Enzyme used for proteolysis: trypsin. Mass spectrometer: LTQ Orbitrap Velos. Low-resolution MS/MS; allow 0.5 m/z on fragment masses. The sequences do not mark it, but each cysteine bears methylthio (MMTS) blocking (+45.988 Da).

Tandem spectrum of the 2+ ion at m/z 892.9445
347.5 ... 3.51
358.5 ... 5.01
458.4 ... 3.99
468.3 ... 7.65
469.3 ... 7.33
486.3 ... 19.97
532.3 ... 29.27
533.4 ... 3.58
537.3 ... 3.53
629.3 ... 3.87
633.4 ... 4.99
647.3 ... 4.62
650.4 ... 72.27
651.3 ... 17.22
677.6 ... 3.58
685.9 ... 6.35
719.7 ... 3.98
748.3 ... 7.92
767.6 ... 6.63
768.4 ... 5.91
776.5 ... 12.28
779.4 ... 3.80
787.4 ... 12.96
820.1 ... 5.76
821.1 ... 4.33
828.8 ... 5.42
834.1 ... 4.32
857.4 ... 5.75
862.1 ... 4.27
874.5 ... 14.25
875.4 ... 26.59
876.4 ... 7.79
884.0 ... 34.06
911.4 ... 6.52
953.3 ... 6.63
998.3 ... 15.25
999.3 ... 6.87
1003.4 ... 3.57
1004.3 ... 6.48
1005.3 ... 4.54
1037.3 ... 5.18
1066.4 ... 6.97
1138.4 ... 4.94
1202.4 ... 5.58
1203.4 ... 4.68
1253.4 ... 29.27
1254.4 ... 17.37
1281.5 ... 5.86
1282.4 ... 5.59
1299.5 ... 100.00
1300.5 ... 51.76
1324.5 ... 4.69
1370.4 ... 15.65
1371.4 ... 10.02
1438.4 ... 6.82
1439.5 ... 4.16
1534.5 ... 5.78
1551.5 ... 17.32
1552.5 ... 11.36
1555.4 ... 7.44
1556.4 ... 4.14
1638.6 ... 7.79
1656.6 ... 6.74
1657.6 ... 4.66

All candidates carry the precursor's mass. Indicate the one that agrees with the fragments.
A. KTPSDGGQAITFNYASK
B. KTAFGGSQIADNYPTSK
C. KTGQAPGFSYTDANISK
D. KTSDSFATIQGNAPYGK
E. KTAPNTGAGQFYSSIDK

Option C: KTGQAPGFSYTDANISK. Ion types: b and y; matched: 12 for A, 8 for B, 27 for C, 8 for D and 6 for E.

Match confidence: high, 99%
Peak assignments:
486.3,b5
532.3,y5
533.4,y5 iso1
629.3,y6-H2O
647.3,y6
650.4,y12 2+
685.9,y13 2+
748.3,y7
776.5,b15 2+
787.4,b8
828.8,y16 2+
857.4,b9-NH3
874.5,b9
884.0,precursor-H2O 2+
911.4,y8
998.3,y9
999.3,y9 iso1
1037.3,b10
1138.4,b11
1202.4,y11
1203.4,y11 iso1
1253.4,b12
1254.4,b12 iso1
1281.5,y12-H2O
1299.5,y12
1300.5,y12 iso1
1324.5,b13
1370.4,y13
1371.4,y13 iso1
1438.4,b14
1439.5,b14 iso1
1534.5,b15-NH3
1551.5,b15
1552.5,b15 iso1
1656.6,y16
1657.6,y16 iso1